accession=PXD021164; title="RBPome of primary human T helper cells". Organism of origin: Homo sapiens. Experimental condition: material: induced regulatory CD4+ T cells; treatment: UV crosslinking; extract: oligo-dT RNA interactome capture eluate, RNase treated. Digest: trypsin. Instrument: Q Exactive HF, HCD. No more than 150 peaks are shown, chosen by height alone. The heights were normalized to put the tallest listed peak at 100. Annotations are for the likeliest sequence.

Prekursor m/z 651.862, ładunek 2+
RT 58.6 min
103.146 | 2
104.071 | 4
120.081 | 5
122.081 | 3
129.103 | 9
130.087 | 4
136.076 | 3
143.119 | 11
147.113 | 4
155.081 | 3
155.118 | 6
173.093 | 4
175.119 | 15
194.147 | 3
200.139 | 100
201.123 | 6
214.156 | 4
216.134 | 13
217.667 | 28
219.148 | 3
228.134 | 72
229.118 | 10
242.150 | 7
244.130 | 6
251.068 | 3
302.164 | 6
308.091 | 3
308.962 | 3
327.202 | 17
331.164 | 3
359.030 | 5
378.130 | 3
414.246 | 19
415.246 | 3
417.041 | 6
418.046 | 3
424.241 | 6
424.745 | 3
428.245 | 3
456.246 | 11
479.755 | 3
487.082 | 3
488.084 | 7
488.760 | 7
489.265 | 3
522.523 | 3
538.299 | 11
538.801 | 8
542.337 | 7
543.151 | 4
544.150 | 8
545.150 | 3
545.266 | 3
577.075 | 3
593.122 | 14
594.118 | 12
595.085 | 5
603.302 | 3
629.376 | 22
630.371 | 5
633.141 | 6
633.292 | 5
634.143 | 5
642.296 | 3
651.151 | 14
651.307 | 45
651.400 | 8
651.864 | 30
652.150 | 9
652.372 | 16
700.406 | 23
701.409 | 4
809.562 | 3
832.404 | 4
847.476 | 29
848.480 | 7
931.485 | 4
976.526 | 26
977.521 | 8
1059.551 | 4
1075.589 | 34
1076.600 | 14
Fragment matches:
ion	m/z
F immonium	120.081
y1	175.119
a2	200.139
int. VE-CO	201.123
int. SK	216.134
b2	228.134
int. VE	229.118
b3	327.202
y4	414.246
y4 13C	415.246
y8++	424.241
y8++ 13C	424.745
b4	456.246
y9-H2O++	479.755
y9++	488.760
y9++ 13C	489.265
y10++	538.299
y10++ 13C	538.801
y5	542.337
y6	629.376
precursor++	651.864
y7	700.406
y7 13C	701.409
y8	847.476
y8 13C	848.480
y9	976.526
y10	1075.589
y10 13C	1076.600
Hits: {"(+57.02)-GIVEFASKPAAR": "likely, 65%", "something unlisted": "unlikely, 35%"}
Neutral mass: 1301.709 Da